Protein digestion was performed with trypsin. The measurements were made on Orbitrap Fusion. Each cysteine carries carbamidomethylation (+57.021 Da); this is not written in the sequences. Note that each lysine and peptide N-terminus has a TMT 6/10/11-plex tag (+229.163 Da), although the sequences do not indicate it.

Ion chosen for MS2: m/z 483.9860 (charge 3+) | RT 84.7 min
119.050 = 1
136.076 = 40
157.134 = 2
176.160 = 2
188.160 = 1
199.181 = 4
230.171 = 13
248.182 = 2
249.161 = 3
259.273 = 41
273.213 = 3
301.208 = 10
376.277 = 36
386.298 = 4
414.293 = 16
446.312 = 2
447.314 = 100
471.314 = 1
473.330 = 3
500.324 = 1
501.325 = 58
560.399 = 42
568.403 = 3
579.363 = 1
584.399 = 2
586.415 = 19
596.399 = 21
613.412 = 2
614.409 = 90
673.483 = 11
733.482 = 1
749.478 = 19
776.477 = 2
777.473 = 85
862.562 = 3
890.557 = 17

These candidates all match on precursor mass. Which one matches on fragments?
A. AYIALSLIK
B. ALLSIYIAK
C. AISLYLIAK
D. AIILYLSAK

C - AISLYLIAK. Series b and y, matched ions: 2 for A, 7 for B, 10 for C and 4 for D.

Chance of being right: 0.99
Fragment annotation: 376.277 (y1+) | 447.314 (y2+) | 560.399 (y3+) | 673.483 (y4+) | 301.208 (b1+) | 414.293 (b2+) | 501.325 (b3+) | 614.409 (b4+) | 777.473 (b5+) | 890.557 (b6+) | 596.399 (b4-H2O+) | 273.213 (a1+) | 386.298 (a2+) | 473.330 (a3+) | 586.415 (a4+) | 749.478 (a5+) | 862.562 (a6+) | 136.076 (Imm-Y) | 230.171 (intact tag)